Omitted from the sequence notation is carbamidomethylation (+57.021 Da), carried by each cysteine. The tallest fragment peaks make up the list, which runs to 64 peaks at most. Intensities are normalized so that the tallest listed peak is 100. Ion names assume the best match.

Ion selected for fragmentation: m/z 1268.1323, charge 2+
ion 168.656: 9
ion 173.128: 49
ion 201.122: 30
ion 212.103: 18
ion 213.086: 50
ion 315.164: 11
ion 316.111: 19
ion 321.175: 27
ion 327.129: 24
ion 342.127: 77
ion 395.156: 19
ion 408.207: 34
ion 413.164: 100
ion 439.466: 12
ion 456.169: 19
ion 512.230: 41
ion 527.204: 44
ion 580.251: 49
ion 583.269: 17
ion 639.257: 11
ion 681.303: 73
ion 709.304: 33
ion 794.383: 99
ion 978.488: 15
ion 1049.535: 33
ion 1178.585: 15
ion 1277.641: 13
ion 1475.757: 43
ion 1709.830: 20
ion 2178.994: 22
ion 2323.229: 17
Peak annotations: [(321.175, "y3"), (408.207, "y4"), (580.251, "y6"), (681.303, "y7"), (794.383, "y8"), (1049.535, "y11"), (1475.757, "y16"), (201.122, "b2"), (315.164, "b3"), (639.257, "b6-17"), (709.304, "b7-18"), (173.128, "a2"), (212.103, "internal NP"), (213.086, "internal PD"), (316.111, "internal DEA"), (327.129, "internal NPD"), (342.127, "internal PDE"), (413.164, "internal PDEA"), (456.169, "internal NPDE"), (512.230, "internal PDEAV"), (583.269, "internal PDEAVA")]
Plausible peptides:
- SINPDEAVAYGAAVQAAILTGDSSSK (fairly high)
Modified residues: none
Chemical formula: C108H175N29O41
Error: +0.0 ppm
Bonds covered: 9 of 25
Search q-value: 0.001
From protein: Hsp70 family chaperone (DASC09_012550, A0AAV5QHI8)
Protein positions: 364-389
Precursor neutral mass: 2534.250 Da
Stretches of unproven order: S1-I2, P4-Y10, G11-Q15, A16-I18, G21-D22, S24-K26

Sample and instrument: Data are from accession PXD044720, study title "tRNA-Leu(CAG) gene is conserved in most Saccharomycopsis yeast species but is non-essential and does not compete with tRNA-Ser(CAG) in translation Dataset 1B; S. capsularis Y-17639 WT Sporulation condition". Sample organism: Saccharomycopsis capsularis. Recorded for this sample: strain: Y-17639; genotype: wild type; material: cells; medium: YM agar; time: 24 days; condition: sporulation. Protease used: trypsin. For these measurements the instrument was Q Exactive. Charge deconvolution was applied to those fragments whose charge was readable.